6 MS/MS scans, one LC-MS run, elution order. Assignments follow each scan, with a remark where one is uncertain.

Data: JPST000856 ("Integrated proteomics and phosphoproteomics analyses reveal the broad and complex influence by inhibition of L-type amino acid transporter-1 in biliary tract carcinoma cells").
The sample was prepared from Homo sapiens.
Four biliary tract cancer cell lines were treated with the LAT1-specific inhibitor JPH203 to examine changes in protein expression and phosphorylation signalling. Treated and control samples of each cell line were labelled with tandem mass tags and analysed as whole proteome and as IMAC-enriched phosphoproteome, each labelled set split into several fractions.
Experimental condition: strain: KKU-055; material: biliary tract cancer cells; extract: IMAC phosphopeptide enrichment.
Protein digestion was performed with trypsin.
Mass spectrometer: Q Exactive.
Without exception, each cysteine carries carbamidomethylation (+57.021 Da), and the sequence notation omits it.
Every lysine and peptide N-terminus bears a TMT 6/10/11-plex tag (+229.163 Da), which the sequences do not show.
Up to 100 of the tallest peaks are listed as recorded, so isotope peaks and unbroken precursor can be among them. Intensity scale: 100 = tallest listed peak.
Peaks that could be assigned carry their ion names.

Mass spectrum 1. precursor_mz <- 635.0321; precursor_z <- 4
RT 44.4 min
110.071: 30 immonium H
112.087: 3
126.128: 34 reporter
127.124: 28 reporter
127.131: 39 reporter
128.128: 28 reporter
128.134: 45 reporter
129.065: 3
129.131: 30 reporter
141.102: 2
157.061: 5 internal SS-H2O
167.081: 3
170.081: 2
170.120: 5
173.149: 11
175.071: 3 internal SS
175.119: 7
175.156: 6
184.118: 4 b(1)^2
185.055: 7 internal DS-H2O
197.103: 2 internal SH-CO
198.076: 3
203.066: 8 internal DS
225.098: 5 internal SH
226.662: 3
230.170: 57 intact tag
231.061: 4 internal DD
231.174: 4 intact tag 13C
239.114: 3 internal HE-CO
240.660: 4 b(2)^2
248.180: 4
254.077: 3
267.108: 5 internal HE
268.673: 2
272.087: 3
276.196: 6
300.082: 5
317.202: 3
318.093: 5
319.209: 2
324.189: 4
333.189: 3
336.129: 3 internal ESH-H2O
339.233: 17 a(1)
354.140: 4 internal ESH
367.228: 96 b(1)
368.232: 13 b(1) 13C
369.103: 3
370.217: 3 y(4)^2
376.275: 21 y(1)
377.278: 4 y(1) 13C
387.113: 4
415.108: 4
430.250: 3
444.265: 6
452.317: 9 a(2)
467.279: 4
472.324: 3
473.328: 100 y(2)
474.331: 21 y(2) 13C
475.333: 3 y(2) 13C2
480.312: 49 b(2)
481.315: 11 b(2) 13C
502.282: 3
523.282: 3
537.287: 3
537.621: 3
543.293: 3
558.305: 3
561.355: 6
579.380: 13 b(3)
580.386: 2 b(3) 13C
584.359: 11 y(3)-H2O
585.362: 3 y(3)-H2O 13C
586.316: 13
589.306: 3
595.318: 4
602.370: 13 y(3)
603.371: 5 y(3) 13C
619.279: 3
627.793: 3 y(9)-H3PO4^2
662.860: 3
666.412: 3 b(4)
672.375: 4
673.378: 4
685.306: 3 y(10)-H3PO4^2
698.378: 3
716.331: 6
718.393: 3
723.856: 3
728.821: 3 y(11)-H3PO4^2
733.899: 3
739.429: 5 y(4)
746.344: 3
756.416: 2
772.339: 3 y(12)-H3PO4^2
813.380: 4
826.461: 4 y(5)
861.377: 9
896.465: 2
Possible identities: {"HIVSNDSSDS[Phospho]DDESHEPK selected as M+1": "50%", "HIVSN[Deamidated]DS[Phospho]SDSDDESHEPK": "45%"}
Source protein: Cytosolic phospholipase A2 (PLA2G4A, P47712) | Taxon: Homo sapiens

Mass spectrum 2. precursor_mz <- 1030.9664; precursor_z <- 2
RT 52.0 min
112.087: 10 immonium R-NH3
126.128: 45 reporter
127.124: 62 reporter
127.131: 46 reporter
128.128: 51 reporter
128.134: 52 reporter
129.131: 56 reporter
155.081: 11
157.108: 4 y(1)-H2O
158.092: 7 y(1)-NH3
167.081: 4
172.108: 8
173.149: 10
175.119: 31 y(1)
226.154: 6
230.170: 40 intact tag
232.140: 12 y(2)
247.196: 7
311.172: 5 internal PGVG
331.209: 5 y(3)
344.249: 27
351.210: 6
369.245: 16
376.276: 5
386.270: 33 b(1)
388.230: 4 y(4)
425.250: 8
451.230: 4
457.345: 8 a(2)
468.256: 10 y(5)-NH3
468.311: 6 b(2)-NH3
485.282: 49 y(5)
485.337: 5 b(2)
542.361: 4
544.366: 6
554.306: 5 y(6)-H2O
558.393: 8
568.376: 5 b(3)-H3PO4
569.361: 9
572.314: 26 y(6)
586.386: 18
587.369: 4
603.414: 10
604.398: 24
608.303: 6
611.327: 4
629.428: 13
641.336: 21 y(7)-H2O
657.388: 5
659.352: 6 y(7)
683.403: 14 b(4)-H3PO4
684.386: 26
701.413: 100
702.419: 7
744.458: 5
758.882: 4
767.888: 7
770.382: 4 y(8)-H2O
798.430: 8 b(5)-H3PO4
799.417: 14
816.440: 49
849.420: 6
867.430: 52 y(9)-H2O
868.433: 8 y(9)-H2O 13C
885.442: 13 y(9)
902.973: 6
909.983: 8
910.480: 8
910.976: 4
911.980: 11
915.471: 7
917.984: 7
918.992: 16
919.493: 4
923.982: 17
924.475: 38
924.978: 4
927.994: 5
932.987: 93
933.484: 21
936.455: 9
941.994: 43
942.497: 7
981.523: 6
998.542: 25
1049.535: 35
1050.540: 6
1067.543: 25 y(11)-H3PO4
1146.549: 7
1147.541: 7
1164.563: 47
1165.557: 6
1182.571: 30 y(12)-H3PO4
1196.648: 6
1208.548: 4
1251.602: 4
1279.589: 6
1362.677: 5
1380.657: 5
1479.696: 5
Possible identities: {"RVT[Phospho]N[Deamidated]DIS[Phospho]PESSPGVGR": "90%"}
Source protein: Pericentriolar material 1 protein (PCM1, Q15154) | Taxon: Homo sapiens

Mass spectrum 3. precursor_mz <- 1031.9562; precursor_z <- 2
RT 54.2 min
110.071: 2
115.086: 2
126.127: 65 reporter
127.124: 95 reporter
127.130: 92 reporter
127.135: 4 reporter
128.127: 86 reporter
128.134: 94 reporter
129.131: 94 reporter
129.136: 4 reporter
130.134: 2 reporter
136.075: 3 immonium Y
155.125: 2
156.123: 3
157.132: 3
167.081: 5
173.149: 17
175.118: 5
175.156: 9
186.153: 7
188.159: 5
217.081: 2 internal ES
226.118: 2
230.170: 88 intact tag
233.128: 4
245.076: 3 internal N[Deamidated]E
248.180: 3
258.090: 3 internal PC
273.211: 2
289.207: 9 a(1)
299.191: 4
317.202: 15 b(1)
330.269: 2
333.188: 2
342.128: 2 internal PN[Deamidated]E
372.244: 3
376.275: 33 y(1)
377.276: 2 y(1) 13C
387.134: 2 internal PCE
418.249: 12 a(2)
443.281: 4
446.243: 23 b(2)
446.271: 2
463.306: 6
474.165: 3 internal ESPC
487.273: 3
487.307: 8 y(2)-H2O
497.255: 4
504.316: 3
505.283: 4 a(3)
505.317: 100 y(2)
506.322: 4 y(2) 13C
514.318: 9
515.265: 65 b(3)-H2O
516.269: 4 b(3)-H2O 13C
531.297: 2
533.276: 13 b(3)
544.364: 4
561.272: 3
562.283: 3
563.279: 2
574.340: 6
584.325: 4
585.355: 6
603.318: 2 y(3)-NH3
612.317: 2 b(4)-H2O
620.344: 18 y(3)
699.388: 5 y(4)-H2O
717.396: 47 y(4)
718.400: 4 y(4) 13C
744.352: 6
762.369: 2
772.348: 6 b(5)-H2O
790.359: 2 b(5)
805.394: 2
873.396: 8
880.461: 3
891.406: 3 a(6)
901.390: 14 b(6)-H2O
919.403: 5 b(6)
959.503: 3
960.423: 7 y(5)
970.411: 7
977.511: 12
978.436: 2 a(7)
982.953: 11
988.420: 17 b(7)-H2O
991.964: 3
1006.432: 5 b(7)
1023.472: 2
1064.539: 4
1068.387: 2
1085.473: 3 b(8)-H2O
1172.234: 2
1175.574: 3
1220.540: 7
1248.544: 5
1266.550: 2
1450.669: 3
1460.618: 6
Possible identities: {"SESPCESPY[Phospho]PN[Deamidated]EK": "90%"}
Source protein: THO complex subunit 2 (THOC2, Q8NI27) | Taxon: Homo sapiens

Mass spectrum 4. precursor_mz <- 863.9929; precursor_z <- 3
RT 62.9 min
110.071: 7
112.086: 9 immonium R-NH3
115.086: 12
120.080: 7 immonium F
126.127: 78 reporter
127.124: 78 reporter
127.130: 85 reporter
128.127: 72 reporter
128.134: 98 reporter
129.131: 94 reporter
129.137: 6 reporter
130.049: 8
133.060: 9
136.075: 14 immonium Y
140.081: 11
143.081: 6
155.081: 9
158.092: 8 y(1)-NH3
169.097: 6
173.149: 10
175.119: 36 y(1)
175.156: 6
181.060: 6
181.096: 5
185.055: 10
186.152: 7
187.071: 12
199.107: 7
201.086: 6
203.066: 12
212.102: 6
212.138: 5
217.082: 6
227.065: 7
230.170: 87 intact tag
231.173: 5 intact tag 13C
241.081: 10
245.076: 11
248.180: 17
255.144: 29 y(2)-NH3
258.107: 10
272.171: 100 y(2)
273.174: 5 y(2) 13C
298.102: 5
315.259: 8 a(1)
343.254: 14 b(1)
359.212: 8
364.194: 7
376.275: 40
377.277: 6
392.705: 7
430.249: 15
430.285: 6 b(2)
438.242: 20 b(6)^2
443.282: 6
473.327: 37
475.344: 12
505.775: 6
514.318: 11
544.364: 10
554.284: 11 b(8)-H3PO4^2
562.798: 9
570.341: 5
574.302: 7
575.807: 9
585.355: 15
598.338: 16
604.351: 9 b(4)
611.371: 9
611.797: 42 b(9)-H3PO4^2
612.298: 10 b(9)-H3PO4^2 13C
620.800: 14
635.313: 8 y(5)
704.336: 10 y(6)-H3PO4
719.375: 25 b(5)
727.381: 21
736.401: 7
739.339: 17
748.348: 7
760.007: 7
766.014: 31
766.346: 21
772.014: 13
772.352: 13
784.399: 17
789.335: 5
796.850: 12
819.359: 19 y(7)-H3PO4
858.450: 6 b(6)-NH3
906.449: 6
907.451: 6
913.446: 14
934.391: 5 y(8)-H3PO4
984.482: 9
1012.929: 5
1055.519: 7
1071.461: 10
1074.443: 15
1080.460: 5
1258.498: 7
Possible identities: {"LSSSDRYS[Phospho]DAS[Phospho]DDS[Phospho]FSEPR": "95%"}
Source protein: CTP synthase 2 (CTPS2, Q9NRF8) | Taxon: Homo sapiens

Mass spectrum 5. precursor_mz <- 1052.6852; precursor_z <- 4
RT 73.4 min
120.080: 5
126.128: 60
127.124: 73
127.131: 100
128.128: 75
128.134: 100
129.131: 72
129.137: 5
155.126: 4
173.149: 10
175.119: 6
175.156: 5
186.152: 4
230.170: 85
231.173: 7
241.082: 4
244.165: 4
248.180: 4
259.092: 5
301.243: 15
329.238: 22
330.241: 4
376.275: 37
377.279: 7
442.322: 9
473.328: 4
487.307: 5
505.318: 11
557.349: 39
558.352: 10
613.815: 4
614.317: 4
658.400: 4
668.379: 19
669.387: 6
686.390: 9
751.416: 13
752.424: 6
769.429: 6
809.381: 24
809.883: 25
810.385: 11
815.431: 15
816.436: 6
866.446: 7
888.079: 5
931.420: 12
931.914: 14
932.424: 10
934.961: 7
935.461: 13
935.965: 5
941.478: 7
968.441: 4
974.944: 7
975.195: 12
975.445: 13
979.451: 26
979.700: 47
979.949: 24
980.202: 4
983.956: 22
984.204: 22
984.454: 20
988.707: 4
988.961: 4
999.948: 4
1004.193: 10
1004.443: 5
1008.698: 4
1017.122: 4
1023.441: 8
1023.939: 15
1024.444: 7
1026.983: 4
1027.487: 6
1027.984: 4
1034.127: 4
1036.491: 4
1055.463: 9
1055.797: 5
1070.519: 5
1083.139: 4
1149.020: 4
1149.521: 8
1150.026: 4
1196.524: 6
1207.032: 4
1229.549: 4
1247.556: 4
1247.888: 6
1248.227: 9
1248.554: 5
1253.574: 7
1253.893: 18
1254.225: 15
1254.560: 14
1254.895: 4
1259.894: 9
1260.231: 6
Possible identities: unknown

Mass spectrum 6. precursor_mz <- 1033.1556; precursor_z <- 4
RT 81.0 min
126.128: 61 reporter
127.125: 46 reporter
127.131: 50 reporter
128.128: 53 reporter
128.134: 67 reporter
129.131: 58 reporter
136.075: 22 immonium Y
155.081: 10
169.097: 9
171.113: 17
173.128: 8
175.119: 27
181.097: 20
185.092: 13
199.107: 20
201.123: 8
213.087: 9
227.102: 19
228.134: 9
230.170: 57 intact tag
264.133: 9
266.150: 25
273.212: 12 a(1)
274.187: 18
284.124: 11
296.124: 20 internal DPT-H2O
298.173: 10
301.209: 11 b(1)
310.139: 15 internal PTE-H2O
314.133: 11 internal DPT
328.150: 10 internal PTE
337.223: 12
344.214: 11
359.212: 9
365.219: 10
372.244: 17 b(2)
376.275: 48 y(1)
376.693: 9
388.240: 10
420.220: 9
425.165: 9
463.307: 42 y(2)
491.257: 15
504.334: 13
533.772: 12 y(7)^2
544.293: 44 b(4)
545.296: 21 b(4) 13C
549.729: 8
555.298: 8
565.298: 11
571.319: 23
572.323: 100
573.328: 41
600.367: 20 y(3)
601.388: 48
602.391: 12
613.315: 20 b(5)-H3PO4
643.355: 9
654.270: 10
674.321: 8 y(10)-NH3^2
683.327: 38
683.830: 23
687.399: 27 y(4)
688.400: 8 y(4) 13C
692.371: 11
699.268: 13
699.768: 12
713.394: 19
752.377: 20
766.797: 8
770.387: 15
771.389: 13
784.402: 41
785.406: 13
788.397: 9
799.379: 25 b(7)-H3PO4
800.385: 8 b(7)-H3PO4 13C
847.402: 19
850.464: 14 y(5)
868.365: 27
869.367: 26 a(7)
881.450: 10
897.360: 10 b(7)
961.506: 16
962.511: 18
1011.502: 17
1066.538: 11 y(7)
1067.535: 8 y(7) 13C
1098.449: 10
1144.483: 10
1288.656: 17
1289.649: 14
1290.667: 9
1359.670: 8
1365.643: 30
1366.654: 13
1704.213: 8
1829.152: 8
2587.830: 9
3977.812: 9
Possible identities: {"AAGDS[Phospho]GEDS[Phospho]DDS[Phospho]DYENLIDPTEPSNSEYSHSK": "25%", "AAGDS[Phospho]GEDS[Phospho]DDSDY[Phospho]ENLIDPTEPSNSEYSHSK": "15%", "AAGDS[Phospho]GEDS[Phospho]DDSDYENLIDPT[Phospho]EPSNSEYSHSK": "10%", "AAGDS[Phospho]GEDSDDS[Phospho]DY[Phospho]ENLIDPTEPSNSEYSHSK": "10%", "another sequence or form": "40%"}